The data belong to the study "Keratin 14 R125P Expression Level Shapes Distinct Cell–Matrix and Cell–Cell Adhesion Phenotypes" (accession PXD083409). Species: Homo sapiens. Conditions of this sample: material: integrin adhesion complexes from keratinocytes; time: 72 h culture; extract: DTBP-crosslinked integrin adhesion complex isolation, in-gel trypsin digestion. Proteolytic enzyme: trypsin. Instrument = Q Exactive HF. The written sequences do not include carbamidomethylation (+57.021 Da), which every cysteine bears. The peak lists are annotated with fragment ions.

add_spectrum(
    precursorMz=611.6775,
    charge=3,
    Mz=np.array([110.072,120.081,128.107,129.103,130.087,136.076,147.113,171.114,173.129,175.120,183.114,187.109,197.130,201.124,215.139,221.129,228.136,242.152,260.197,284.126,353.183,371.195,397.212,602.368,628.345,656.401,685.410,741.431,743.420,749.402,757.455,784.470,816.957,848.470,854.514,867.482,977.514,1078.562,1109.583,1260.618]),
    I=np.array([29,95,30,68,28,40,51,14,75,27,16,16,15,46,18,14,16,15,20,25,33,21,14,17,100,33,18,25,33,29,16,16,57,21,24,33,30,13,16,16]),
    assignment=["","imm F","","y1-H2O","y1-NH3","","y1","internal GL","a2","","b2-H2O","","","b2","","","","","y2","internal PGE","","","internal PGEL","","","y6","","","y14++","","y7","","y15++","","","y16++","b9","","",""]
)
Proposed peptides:
* VTFSGLRDTVTPGELLK (99%)
Calculated mass: 1832.0044 Da; Mass error: +3.4 ppm; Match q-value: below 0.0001; Protein: Epiplakin (EPPK1, P58107); Observed mass: 1832.011 Da; Order not fixed by the main ion series: S4-T9, P12-L15